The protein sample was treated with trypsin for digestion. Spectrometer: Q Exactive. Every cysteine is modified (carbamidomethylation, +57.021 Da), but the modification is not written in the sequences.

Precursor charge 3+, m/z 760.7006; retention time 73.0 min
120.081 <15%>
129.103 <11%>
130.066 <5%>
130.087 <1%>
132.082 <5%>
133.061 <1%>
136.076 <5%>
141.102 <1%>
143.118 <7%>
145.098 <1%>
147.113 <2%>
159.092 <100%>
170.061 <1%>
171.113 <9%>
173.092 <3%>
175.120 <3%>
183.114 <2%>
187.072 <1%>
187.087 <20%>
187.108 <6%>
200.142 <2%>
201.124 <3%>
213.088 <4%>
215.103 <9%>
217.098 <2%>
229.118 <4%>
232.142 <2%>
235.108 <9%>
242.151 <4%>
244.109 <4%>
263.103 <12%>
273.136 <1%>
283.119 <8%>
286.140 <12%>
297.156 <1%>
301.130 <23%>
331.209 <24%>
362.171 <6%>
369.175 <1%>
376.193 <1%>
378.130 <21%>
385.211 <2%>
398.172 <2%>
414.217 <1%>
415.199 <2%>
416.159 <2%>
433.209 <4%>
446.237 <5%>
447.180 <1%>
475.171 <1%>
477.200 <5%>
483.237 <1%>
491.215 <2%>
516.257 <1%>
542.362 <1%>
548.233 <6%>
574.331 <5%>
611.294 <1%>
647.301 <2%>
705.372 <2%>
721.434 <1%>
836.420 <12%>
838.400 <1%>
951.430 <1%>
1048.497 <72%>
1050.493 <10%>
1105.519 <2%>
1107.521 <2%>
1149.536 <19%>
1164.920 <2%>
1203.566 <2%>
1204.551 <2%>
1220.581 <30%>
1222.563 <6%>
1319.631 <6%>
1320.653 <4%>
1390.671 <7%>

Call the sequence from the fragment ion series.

For precursor m/z 760.7006 and charge 3+: neutral mass 2279.080 Da.

y series (read from the C-terminus; start 19.018, water plus a proton):
y1 175.120: +156.102 = R
y2 232.142: +57.022 = G
y3 331.209: +99.067 = V
y4 446.237: +115.028 = D
y5 574.331: +128.094 = K
y6 705.372: +131.041 = M
y7 836.420: +131.048 = M
y8 951.430: +115.010 = D
y9 1048.497: +97.067 = P
y10 1149.536: +101.039 = T
y11 1220.581: +71.045 = A
y12 1319.631: +99.050 = V
y13 1390.671: +71.040 = A
Subtract the last y ion from the whole peptide (MH+): 889.42 = an open gap

b ladder, starting at 1.007 for a proton, read from the N-terminus:
b? 301.130: +300.123 = maybe H + Y, or N + W; order not shown
b? 414.217: +113.087 = L/I

Joining the ladders at b 414.217 and y 1390.671: 476.21 = an open gap

Combined: <300.123>L<476.21>AVATPDMMKDVGR. These steps give only the mass of each gap. I and L are not distinguished.

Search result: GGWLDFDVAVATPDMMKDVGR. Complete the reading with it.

GGW weighs 300.122, for the gap of 300.123.
DFDV weighs 476.191, for the gap of 476.21.
The peptide's calculated mass is 2279.071 Da.

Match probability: 0.99
Ion assignments: 120.08: F immonium; 143.12: int. VA-CO; 145.10: int. AT-CO; 159.09: W immonium; 171.11: int. VA; 173.09: int. AT; 175.12: y1; 187.11: int. DV-CO; 201.12: int. LD-CO; 213.09: int. PD; 215.10: int. DV; 229.12: int. LD; 232.14: y2; 235.11: int. DF-CO; 242.15: int. AVA; 244.11: int. GW; 263.10: int. DF; 273.14: a3; 283.12: b3-H2O; 286.14: int. DVA; 301.13: b3; 331.21: y3; 362.17: int. FDV; 378.13: int. DFD; 385.21: int. DVAV; 414.22: b4; 415.20: int. WLD; 433.21: int. FDVA; 446.24: y4; 475.17: int. PDMM; 477.20: int. DFDV; 491.22: int. LDFD; 574.33: y5; 705.37: y6; 836.42: y7; 951.43: y8; 1048.50: y9; 1149.54: y10; 1203.57: y11-NH3; 1220.58: y11; 1319.63: y12; 1390.67: y13